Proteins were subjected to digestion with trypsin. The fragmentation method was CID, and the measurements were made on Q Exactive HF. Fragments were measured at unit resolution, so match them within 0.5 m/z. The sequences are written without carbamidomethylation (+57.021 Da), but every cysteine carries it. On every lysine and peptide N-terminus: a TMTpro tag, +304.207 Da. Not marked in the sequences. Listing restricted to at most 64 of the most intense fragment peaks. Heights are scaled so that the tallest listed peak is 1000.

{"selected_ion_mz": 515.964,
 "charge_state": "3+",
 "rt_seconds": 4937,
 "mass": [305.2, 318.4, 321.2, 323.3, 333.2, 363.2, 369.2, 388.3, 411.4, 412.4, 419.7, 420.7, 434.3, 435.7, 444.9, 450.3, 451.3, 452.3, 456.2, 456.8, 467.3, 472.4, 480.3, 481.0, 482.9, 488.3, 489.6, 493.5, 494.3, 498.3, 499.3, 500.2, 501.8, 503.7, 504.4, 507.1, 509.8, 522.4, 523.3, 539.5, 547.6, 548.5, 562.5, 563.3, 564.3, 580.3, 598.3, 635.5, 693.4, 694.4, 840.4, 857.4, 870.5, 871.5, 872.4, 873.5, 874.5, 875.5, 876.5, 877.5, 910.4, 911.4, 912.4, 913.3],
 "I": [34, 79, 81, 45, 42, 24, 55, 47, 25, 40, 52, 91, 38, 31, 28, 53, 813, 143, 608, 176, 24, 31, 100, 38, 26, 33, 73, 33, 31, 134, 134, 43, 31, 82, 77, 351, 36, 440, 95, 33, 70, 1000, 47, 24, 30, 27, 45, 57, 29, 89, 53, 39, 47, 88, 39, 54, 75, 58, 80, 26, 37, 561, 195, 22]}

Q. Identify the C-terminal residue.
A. Residue: lysine (K).

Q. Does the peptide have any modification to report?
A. The answer is no.

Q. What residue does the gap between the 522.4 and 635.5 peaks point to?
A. Here the gap is 113.1, a match for leucine or isoleucine (L/I) with its residue mass of 113.1.

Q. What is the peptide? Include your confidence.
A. QEYDALAK - 99%

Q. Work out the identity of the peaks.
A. 420.7 (b4²⁺), 451.3 (y1), 452.3 (y1 13C), 456.2 (b5²⁺), 503.7 (b6-H2O²⁺), 522.4 (y2), 523.3 (y2 13C), 548.5 (b7²⁺), 635.5 (y3), 840.4 (b4), 911.4 (b5), 912.4 (b5 13C)

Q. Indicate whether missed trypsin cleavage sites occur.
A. The peptide contains none.

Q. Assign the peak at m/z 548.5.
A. m/z 548.5 is b7²⁺: the first 7 residues (QEYDALA), charge 2+.

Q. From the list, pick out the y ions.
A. y1, y2 and y3.

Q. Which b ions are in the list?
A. b4, b5 and b7.